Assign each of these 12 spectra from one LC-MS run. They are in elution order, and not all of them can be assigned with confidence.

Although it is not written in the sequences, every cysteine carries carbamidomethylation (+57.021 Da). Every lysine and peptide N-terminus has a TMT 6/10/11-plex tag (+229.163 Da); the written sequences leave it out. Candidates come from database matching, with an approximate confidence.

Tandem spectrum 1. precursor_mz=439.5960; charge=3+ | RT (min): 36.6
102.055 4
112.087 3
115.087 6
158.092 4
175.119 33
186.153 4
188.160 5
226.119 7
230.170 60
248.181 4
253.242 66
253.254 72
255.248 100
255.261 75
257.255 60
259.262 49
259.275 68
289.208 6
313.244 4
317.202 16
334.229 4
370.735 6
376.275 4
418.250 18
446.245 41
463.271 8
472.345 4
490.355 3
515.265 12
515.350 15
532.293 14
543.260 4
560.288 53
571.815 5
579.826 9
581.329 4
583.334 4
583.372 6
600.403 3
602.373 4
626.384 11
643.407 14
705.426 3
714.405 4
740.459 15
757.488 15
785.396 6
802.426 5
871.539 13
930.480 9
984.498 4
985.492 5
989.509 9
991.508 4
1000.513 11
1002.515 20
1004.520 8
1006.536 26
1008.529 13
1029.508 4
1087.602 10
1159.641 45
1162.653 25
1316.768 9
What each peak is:
- y1 +R, 175.119
- y4 +PQK, 757.488
- y5 +N, 871.539
- b1 +S, 317.202
- b2 +E, 446.245
- b3 +N, 560.288
- b5 +PQ, 785.396
- y1-NH3, 158.092
- y2-NH3, 515.350
- y3-NH3, 643.407
- y4-NH3, 740.459
- y4-NH3(2+), 370.735
- b3-NH3, 543.260
- a1, 289.208
- a2, 418.250
- a3, 532.293
- precursor, 1316.768
- int(PQK), 583.372
- imm. E, 102.055
- imm. R-NH3, 112.087
- tag ion, 230.170
Matches:
#1 SENPQKR (0.80)

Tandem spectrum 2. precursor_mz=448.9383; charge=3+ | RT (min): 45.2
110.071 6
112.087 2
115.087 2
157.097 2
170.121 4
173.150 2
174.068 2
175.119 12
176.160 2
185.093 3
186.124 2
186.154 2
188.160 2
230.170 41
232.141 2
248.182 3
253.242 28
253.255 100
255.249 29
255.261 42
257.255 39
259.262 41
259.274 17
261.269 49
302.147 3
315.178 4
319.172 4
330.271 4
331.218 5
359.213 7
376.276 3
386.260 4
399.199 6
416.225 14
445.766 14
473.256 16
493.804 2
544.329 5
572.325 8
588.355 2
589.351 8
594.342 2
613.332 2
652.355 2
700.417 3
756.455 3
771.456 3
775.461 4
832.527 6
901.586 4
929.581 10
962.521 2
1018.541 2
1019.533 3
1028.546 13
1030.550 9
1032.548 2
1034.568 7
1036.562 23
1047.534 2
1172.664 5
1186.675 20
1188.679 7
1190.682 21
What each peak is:
- y1 +R, 175.119
- y2 +G, 232.141
- y3 +S, 319.172
- y4 +P, 416.225
- y7(2+) +NVK, 493.804
- b1 +E, 359.213
- b2 +N, 473.256
- b3 +V, 572.325
- b4 +K, 929.581
- y3-NH3, 302.147
- y4-NH3, 399.199
- y5-NH3, 756.455
- a1, 331.218
- a3, 544.329
- a4, 901.586
- imm. R-NH3, 112.087
- tag ion, 230.170
Matches:
#1 ENVKPSGR (0.90)

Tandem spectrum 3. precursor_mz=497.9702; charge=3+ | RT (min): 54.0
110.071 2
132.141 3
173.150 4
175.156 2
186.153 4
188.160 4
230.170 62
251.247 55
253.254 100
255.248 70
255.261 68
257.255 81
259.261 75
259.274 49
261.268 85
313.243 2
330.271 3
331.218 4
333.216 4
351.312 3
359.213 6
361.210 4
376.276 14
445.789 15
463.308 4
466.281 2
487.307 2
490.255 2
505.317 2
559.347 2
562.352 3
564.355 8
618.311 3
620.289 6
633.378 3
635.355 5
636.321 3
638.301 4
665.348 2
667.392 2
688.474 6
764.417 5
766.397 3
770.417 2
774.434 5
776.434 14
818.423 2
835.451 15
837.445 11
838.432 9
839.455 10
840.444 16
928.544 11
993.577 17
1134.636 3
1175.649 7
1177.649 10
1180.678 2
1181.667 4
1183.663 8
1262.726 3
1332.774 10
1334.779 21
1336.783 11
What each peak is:
- y1 +K, 376.276
- y2 +S, 463.308
- y3 +T, 564.355
- y5 +PD, 776.434
- b1 +E, 359.213
- b4 +KPD, 928.544
- a1, 331.218
- a2, 688.474
- tag ion, 230.170
Matches:
#1 EKPDTSK (0.80)

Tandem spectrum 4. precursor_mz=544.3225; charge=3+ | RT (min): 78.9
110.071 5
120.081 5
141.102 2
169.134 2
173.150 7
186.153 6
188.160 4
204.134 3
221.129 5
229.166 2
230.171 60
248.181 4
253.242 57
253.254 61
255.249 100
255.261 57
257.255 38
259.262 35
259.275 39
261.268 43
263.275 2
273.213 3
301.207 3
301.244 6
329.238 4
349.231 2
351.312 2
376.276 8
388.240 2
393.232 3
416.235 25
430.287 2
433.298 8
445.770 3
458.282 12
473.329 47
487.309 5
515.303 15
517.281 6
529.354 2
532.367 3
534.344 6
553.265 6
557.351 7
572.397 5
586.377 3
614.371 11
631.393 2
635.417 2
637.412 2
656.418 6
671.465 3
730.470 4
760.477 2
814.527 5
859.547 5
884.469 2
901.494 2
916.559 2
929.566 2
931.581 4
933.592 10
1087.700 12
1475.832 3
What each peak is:
- y1 +K, 376.276
- y2 +G, 433.298
- y3 +T, 534.344
- y5 +PV, 730.470
- b2 +TG, 388.240
- b3 +E, 517.281
- b6 +IRD, 901.494
- b6-NH3, 884.469
- tag ion, 230.171
Matches:
#1 TGEIRDPVTGK (0.80)

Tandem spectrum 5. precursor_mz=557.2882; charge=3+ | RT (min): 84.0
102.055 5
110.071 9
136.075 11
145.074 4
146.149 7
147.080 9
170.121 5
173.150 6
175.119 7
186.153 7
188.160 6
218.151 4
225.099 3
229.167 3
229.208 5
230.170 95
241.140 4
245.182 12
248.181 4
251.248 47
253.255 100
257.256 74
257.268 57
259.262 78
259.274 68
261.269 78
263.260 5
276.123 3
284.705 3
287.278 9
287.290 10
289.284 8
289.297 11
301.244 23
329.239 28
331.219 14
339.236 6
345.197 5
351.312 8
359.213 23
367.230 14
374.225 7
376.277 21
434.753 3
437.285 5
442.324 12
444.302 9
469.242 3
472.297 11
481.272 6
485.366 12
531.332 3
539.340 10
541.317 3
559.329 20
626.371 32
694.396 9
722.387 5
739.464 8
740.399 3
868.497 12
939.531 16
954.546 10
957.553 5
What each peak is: none made
Matches: unassigned

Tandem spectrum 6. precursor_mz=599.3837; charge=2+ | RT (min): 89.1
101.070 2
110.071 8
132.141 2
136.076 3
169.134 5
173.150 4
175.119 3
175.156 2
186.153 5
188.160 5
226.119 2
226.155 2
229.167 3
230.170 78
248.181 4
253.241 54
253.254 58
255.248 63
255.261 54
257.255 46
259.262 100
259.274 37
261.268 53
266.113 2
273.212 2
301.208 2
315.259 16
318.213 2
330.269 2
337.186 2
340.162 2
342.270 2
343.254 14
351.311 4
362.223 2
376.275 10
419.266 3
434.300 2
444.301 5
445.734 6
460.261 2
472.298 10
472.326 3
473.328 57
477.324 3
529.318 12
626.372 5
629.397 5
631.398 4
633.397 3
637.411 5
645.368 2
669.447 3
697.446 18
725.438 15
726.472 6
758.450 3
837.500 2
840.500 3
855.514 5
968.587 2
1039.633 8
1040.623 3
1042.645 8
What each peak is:
- y1 +K, 376.275
- y2 +P, 473.328
- y4 +PV, 669.447
- y5 +G, 726.472
- y6 +E, 855.514
- b1 +I, 343.254
- b2 +E, 472.298
- b3 +G, 529.318
- b4 +P, 626.372
- b5 +V, 725.438
- y6-H2O, 837.500
- a1, 315.259
- a2, 444.301
- a5, 697.446
- tag ion, 230.170
Matches:
#1 IEGPVPK (0.85)

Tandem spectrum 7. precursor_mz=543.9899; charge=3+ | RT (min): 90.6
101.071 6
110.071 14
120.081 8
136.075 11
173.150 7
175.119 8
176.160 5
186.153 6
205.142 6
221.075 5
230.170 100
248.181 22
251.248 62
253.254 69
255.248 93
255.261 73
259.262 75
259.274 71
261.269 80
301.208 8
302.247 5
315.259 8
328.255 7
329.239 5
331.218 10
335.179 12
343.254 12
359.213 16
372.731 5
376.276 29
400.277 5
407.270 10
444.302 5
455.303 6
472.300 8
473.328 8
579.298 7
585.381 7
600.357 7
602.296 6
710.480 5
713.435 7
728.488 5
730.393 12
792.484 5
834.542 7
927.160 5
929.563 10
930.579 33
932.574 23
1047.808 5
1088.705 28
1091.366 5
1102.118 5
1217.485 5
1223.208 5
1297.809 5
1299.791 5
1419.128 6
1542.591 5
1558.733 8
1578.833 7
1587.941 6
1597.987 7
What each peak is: none made
Matches: unidentified

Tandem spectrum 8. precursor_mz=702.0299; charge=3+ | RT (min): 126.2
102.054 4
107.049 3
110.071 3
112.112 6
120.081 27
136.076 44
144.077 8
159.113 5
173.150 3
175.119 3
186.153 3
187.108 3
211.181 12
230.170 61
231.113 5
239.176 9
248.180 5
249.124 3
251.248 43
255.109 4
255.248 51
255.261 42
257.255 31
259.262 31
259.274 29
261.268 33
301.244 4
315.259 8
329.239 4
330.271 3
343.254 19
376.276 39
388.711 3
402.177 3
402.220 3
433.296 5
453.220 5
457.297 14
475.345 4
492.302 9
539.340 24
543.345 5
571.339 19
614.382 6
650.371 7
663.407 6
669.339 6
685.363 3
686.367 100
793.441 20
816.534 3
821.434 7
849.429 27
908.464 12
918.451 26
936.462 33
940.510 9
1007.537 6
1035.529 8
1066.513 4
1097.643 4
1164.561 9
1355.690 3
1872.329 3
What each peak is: none made
Matches: no reliable match

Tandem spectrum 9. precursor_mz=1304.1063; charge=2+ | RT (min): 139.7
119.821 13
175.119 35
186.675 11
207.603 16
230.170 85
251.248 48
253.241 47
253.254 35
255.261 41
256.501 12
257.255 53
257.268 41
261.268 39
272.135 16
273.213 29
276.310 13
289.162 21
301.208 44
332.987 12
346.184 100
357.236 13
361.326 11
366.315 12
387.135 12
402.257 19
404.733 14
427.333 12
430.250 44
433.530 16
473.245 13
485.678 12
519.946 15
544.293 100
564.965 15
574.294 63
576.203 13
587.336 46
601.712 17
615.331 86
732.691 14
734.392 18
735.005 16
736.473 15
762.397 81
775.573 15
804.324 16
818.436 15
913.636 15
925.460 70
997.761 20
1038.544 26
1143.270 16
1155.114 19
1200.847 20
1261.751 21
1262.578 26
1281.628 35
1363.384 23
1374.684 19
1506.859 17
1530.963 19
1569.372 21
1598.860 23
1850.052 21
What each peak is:
- y1 +R, 175.119
- y2 +N, 289.162
- b1 +A, 301.208
- b2 +E, 430.250
- b3 +N, 544.293
- b4 +A, 615.331
- b5 +F, 762.397
- b6 +Y, 925.460
- b7 +L, 1038.544
- b9 +QD, 1281.628
- y2-NH3, 272.135
- y4-CH4SO, 473.245
- y5-CH4SO, 574.294
- y11-CH4SO, 1262.578
- a1, 273.213
- a2, 402.257
- a4, 587.336
- tag ion, 230.170
Matches:
#1 AENAFYLQDICNSVDTTM[+15.9949]NR (0.99)

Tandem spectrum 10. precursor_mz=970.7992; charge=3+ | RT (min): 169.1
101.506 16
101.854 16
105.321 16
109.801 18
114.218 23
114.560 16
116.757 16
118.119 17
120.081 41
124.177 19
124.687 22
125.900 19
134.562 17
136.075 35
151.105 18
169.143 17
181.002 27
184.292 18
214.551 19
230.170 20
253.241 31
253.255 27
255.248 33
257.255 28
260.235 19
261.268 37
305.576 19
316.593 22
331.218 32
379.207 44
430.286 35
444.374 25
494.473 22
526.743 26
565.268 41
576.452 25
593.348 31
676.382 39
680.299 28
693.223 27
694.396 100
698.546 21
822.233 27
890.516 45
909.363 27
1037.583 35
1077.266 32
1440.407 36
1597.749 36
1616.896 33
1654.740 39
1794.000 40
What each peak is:
- y3 +FGR, 379.207
- y5 +AD, 565.268
- y6 +D, 680.299
- y8 +ND, 909.363
- b1 +T, 331.218
- b2 +V, 430.286
- b3 +Y, 593.348
- b4 +T, 694.396
- b6 +PV, 890.516
- b7 +F, 1037.583
- b4-H2O, 676.382
- imm. F, 120.081
- imm. Y, 136.075
- tag ion, 230.170
Matches:
#1 TVYTPVFGVPQGSEYFNDDADFGR (0.90)

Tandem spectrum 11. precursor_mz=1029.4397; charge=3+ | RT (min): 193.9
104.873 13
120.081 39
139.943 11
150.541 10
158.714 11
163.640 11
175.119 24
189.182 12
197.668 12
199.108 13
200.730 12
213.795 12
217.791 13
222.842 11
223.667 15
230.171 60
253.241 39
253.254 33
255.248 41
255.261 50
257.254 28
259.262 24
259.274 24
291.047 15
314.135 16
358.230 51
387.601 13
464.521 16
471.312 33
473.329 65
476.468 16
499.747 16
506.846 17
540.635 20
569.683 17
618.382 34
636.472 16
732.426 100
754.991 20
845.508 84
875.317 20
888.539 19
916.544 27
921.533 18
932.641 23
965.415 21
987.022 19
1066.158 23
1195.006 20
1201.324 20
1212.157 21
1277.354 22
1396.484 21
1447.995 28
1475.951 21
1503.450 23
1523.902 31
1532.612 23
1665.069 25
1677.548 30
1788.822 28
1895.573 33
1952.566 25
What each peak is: none made
Matches: no confident match

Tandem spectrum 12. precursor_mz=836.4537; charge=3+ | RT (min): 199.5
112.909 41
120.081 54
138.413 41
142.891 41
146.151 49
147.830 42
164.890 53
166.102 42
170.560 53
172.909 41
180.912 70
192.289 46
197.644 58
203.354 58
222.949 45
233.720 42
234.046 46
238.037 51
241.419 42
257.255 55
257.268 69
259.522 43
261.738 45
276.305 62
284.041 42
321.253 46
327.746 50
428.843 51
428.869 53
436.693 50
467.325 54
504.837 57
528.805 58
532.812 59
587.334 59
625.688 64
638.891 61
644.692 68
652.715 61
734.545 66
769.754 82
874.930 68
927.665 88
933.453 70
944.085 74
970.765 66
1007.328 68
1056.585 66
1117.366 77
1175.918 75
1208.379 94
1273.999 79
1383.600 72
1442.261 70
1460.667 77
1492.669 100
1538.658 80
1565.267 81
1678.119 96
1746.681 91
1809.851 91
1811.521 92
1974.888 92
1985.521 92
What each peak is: none made
Matches:
#1 YNVNLVNVPEHVTSMIRHR (0.25)
#2 RILFHCDNMSTVDIISK (0.10)
The fragments do not clearly separate these candidates.

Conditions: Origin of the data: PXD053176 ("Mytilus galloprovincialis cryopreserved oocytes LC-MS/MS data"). The sample was sourced from Mytilus galloprovincialis. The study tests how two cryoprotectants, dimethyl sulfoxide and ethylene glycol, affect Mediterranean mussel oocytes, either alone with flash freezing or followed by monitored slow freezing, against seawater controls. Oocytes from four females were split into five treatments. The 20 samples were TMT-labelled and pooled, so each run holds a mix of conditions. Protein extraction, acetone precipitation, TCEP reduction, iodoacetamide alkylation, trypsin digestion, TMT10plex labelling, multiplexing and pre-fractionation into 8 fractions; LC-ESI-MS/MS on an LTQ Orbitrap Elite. Recorded for this sample: material: oocytes; multiplexed conditions: seawater control, DMSO 1.5 M, ethylene glycol 1.5 M, each cryoprotectant with flash freezing or monitored slow freezing; fraction: 4. The digestion used trypsin. Instrument | LTQ Orbitrap Elite.